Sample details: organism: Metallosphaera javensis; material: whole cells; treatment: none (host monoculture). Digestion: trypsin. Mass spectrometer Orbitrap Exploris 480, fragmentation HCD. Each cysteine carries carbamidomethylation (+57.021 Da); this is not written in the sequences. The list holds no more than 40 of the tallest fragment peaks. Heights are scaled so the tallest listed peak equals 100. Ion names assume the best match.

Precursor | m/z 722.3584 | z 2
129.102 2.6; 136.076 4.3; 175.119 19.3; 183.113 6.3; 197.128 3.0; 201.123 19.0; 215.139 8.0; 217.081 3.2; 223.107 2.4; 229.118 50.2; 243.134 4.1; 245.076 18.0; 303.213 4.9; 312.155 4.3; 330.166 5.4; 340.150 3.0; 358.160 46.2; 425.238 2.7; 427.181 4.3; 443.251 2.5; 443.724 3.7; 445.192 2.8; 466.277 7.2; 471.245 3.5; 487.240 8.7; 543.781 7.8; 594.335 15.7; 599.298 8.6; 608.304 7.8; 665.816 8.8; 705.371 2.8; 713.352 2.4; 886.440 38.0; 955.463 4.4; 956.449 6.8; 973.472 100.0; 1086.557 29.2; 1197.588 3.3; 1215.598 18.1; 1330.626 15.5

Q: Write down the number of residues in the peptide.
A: 11 amino acid residues.

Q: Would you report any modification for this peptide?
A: Modifications to report: none.

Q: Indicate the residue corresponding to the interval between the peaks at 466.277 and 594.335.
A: The gap amounts to 128.058; the matching residue is glutamine (Q) at residue mass 128.059.

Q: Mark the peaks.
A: y1 (175.119); y2 (303.213); y3 (466.277); y4 (594.335); y6 (886.440); y6^2 (443.724); y7 (973.472); y7^2 (487.240); y8 (1086.557); y8^2 (543.781); y9 (1215.598); y9^2 (608.304); y10 (1330.626); y10^2 (665.816); b2 (229.118); b3 (358.160); b4 (471.245); y5-H2O (705.371); y7-H2O (955.463); y7-NH3 (956.449); y9-H2O (1197.588); y9-H2O^2 (599.298); b3-H2O (340.150); a2 (201.123); a3 (330.166); a4 (443.251); precursor-H2O^2 (713.352); internal EL-CO (215.139); internal DE-CO (217.081); internal EL (243.134); internal DE (245.076); internal DELS (445.192); Y immonium (136.076)

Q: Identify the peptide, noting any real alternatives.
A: LDELSYEQYKR 0.99

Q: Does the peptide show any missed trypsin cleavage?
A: 1, located after K10.

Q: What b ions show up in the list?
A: b2, b3 and b4.

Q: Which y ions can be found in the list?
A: y1, y2, y3, y4, y6, y7, y8, y9 and y10.

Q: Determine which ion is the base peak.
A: m/z 973.472 is labelled y7, which refers to the last 7 residues (SYEQYKR), charge 1+.